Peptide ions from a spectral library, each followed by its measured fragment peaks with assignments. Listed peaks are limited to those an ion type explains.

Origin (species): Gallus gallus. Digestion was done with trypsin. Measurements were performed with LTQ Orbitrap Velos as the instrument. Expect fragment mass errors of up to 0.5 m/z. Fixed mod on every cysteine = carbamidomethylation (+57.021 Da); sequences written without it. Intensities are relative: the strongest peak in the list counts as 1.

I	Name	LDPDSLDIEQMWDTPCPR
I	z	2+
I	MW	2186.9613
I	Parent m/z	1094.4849
mz	int	ion
528.22	0.193	b(5)
529.17	0.363	y(4)
630.28	0.561	y(5)
745.31	0.300	y(6)
756.42	0.125	b(7)
869.39	0.193	b(8)
931.45	0.620	y(7)
980.42	1.000	y(16)++ or b(9)-H2O
998.63	0.204	b(9)
1062.46	0.317	y(8)
1063.46	0.115	y(8) iso1
1126.64	0.127	b(10)
1190.56	0.286	y(9)
1191.74	0.167	y(9) iso1
1257.59	0.260	b(11)
1319.61	0.569	y(10)
1432.67	0.393	y(11)
1443.66	0.177	b(12)
1547.65	0.253	y(12)
1558.64	0.244	b(13)
1659.67	0.174	b(14)
Certainty: high, 99%

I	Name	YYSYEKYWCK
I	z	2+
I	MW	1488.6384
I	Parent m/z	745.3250
mz	int	ion
299.11	0.372	a(2)
493.28	0.169	y(3)
582.49	1.000	y(8)++
638.56	0.093	y(4)-H2O
656.31	0.342	y(4)
657.46	0.179	y(4) iso1
706.59	0.272	b(5)
784.59	0.234	y(5)
913.64	0.209	y(6)
997.49	0.093	b(7)
1076.78	0.237	y(7)
1077.84	0.176	y(7) iso1
1163.73	0.421	y(8)
1164.74	0.357	y(8) iso1
Certainty: high, 99%

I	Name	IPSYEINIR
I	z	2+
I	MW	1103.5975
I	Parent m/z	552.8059
mz	int	ion
211.10	0.024	b(2)
288.18	0.022	y(2)
402.31	0.035	y(3)
438.89	0.043	y(7)-H2O++
496.48	1.000	y(8)++
515.42	0.082	y(4)
516.35	0.035	y(4) iso1
644.48	0.102	y(5)
645.50	0.028	y(5) iso1
807.56	0.089	y(6)
808.52	0.033	y(6) iso1
876.60	0.022	y(7)-H2O
894.57	0.160	y(7)
895.58	0.068	y(7) iso1
991.62	0.049	y(8)
992.67	0.027	y(8) iso1
Certainty: high, 99%

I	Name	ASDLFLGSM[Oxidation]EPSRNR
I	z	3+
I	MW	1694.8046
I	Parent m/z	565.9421
mz	int	ion
256.01	0.056	b(3)-H2O
274.05	0.062	b(3)
359.18	0.061	a(4)
387.20	0.070	b(4)
453.24	0.051	y(7)++
496.88	0.171	y(8)++
506.29	0.043	a(5)
525.40	0.985	y(9)++
534.24	0.121	b(5) or b(10)++
581.96	0.781	y(10)++
629.42	0.052	y(5)
630.41	0.024	y(5) iso1
647.29	0.164	b(6)
648.34	0.032	b(6) iso1
655.58	1.000	y(11)++
712.15	0.159	y(12)++
769.50	0.276	y(13)++
813.14	0.052	y(14)++
Certainty: high, 99%